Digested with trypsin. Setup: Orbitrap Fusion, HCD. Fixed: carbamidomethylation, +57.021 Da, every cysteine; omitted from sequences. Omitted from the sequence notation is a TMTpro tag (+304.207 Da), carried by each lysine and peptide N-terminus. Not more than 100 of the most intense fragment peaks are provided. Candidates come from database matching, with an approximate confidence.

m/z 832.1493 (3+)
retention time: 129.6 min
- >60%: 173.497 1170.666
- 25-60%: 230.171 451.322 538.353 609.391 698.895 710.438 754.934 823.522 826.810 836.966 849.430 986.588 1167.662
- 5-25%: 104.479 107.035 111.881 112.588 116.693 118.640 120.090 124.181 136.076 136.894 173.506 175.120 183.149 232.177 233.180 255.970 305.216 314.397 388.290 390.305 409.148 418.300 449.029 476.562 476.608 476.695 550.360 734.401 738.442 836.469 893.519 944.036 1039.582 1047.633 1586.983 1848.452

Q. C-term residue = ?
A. Lysine, written K.

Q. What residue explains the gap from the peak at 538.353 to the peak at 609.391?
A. The residue mass of alanine (A) is 71.037, which matches the gap of 71.038.

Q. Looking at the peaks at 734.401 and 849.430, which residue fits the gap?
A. The residue mass of aspartate (D) is 115.027, which matches the gap of 115.029.

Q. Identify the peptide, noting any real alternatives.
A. INSDDKNLYLTASK 0.99

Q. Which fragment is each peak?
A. 136.08: Imm-Y | 305.22: intact tag | 390.31: a1 | 418.30: b1 | 451.32: y1 | 538.35: y2 | 609.39: y3 | 710.44: y4 | 734.40: b4 | 754.93: b8²⁺ | 823.52: y5 | 836.47: b9²⁺ | 849.43: b5 | 986.59: y6

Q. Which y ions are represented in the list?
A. y1, y2, y3, y4, y5 and y6.

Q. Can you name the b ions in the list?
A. b1, b4, b5, b8 and b9.

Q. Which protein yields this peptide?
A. Ras-related protein Rab-34 (Rab34, Q64008), residues 239 to 252; it is shared, with other genes numbering 1.

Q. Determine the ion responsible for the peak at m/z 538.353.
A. The signal at m/z 538.353 corresponds to y2, namely the last 2 residues (SK), charge 1+.